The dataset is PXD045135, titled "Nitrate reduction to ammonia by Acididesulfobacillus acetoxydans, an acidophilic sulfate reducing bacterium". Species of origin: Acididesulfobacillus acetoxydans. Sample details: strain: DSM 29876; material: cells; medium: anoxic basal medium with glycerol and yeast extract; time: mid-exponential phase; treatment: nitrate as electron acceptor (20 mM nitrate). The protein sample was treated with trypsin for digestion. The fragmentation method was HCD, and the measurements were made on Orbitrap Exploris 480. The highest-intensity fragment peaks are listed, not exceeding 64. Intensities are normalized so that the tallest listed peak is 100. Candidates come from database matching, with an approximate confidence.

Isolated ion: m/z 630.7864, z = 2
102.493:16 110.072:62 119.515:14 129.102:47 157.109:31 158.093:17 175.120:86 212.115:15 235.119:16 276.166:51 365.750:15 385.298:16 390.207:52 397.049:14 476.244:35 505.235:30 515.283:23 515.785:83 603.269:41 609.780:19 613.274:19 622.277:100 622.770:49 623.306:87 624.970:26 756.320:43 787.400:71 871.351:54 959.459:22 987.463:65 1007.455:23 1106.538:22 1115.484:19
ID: RASYYDDSQR - fairly high, 90%
Modifications: none
Elemental formula: C52H77N17O20
Theoretical neutral mass: 1259.5531 Da
Share of listed intensity explained: 32%
Protein match: Methionine synthase vitamin-B12 independent (DEACI_0215, A0A8S0VYC9)
Species: Acididesulfobacillus acetoxydans
Stretches of unproven order: R1-D6, S8-Q9
Assigned peaks:
m/z 157.109: y1-H2O
m/z 158.093: y1-NH3
m/z 175.120: y1
m/z 390.207: y3
m/z 505.235: y4
m/z 622.277: parent-NH3^2
m/z 756.320: b6
m/z 871.351: b7